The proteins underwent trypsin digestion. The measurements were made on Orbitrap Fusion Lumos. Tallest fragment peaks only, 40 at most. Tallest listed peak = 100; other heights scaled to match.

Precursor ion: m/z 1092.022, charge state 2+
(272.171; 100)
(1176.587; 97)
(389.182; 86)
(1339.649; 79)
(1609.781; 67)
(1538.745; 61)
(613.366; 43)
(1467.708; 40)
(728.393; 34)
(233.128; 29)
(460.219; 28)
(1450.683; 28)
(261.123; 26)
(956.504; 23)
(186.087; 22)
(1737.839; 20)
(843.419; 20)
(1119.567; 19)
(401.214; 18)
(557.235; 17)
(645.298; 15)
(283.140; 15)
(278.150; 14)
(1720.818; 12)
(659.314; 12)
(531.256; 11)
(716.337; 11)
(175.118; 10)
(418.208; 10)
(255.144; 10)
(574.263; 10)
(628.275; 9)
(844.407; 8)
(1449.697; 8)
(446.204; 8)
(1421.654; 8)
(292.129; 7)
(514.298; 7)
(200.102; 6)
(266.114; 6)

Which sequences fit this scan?
1. ANPYQAAQYGYIDDVIEPR (confident)

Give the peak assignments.
y2 272.171, y10 1176.587, int. PYQ 389.182, y11 1339.649, y14 1609.781, y13 1538.745, y5 613.366, y12 1467.708, y6 728.393, int. PY-CO 233.128, int. PYQA 460.219, y12-NH3 1450.683, int. PY 261.123, y8 956.504, b2 186.087, y15 1737.839, y7 843.419, y9 1119.567, y3 401.214, b5-NH3 557.235, b6 645.298, b3 283.140, y15-NH3 1720.818, int. PYQAAQ 659.314, int. PYQAA 531.256, b7 716.337, y1 175.118, a4 418.208, a3 255.144, b5 574.263, b6-NH3 628.275, y12-H2O 1449.697, b4 446.204, int. YQ 292.129, y4 514.298, int. QA 200.102, b3-NH3 266.114

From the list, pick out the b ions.
b2, b3, b4, b5, b6 and b7.

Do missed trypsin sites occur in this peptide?
No site was missed.